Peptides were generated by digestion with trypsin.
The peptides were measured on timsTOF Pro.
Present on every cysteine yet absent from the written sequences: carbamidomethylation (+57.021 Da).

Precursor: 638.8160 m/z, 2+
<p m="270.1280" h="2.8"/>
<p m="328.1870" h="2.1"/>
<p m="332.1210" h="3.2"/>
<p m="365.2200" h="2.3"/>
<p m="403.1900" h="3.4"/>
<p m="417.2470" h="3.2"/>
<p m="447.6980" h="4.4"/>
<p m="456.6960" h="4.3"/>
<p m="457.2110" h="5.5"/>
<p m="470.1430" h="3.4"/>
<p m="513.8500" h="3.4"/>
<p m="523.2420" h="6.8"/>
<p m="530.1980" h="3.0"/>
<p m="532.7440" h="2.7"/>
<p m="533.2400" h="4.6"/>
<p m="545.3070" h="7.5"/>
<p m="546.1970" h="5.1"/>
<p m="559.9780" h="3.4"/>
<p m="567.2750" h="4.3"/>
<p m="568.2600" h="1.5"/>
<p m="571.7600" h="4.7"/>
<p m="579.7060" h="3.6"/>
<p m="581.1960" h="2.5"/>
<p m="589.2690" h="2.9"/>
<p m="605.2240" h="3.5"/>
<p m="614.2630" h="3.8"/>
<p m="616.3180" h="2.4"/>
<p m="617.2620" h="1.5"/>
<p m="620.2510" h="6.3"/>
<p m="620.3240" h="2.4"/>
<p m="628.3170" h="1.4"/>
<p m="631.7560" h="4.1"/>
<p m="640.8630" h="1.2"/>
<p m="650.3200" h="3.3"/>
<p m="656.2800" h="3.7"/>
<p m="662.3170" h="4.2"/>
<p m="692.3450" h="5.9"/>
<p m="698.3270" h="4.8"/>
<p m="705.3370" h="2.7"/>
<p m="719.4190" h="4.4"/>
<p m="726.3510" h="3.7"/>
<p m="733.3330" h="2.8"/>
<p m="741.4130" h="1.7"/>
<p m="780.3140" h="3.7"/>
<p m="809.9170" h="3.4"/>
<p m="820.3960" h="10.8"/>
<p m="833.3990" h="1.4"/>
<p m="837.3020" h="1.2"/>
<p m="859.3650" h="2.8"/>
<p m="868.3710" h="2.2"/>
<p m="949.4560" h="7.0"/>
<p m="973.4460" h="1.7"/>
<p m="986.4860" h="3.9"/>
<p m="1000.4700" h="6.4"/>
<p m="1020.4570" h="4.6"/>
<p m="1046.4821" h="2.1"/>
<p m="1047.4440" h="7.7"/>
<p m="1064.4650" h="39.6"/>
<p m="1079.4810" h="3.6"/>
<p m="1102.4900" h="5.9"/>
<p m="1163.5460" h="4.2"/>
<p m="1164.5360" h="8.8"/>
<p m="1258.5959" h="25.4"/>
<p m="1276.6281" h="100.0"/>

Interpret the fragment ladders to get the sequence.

The precursor ion at m/z 638.8160 carries charge 2+, so its neutral mass is 1275.617 Da.

y ladder, read from the C-terminal end, beginning with water plus a proton (19.018):
y? 417.2470: +398.2292 = residues left unassigned
y? 545.3070: +128.0600 = Q
y? 692.3450: +147.0380 = M(+15.99)
y? 820.3960: +128.0510 = Q
y? 949.4560: +129.0600 = E
y? 1064.4650: +115.0090 = D
y? 1163.5460: +99.0810 = V
MH+ - last y ion: 113.08 = L/I

With a proton (1.007) as the starting point, the b ladder from the N-terminus reads:
b? 328.1870: +327.1797 = residues left unassigned
b? 1102.4900: +774.3030 = residues left unassigned
Mass difference, last b ion to MH+ minus H2O: 156.12 = R

Joining the ladders at b 1102.4900 and y 417.2470: 242.10 = a gap consistent with N + Q

From these steps alone: LVDEQM(+15.99)Q[gap 242.10]R. Leu and Ile weigh the same, so both are written L.

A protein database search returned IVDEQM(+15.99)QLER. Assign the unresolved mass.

The gap of 242.10 is LE, calculated 242.127.
Peptide mass: 1275.613 Da (calculated).

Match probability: 99%
Marked peaks:
| m/z | ion |
|---|---|
| 328.1870 | b3 |
| 417.2470 | y3 |
| 532.7440 | y8^2 |
| 545.3070 | y4 |
| 567.2750 | b5-H2O |
| 568.2600 | b5-NH3 |
| 692.3450 | y5 |
| 820.3960 | y6 |
| 949.4560 | y7 |
| 1000.4700 | y8-CH4SO |
| 1047.4440 | y8-NH3 |
| 1064.4650 | y8 |
| 1102.4900 | b9 |
| 1163.5460 | y9 |
| 1276.6281 | parent |